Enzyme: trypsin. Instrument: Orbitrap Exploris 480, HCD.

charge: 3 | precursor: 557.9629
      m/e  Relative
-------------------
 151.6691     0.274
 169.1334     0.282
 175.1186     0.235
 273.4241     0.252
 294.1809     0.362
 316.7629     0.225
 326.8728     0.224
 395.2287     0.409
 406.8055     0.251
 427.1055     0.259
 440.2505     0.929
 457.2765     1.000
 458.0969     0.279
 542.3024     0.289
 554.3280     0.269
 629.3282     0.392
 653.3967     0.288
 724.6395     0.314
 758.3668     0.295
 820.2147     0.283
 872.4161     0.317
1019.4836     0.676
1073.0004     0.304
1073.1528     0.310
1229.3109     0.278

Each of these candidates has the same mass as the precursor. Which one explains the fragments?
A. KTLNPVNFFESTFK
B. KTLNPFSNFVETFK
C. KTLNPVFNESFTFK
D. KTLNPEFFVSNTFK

C
For the b and y ions, the match counts are 7 for A, 4 for B, 10 for C and 4 for D.

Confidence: near certain
Fragment annotation:
294.1809 → y2 +FK
395.2287 → y3 +T
542.3024 → y4 +F
629.3282 → y5 +S
758.3668 → y6 +E
872.4161 → y7 +N
1019.4836 → y8 +F
457.2765 → b4
554.3280 → b5 +P
653.3967 → b6 +V
440.2505 → b4-NH3